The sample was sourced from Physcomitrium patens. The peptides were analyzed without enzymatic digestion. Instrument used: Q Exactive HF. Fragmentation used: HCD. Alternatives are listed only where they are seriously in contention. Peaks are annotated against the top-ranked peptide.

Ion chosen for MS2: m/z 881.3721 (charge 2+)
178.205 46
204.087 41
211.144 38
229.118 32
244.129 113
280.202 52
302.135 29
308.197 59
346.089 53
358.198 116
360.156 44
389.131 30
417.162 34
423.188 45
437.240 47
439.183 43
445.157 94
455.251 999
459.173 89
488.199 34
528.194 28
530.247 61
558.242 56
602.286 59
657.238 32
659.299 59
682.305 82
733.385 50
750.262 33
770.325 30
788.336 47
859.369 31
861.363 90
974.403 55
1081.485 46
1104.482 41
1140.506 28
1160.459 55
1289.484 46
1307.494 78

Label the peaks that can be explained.
y3: 358.198
y4: 455.251
y5: 602.286
b2: 229.118
b4: 459.173
b5: 558.242
b7: 788.336
b8: 859.369
b9: 974.403
b11: 1160.459
b12: 1307.494
y4-H2O: 437.240
y11-CH4SO: 1140.506
b7-H2O: 770.325
b12-H2O: 1289.484
a5: 530.247
PL internal: 211.144
TEA internal: 302.135
PPL internal: 308.197
DDD internal: 346.089
TEAD internal: 417.162
DDDV internal: 445.157

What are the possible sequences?
1. IDDDVTEADADM[Oxidation]PPLE 0.99

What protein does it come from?
Histidine kinase/HSP90-like ATPase domain-containing protein (LOC112286538, A9TFM2), residues 678 to 693 (shared; other genes: 1).

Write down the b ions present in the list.
b2, b4, b5, b7, b8, b9, b11 and b12.

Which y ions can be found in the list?
y3, y4 and y5.

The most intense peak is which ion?
At m/z 455.251 the ion is y4, which denotes the last 4 residues (PPLE), charge 1+.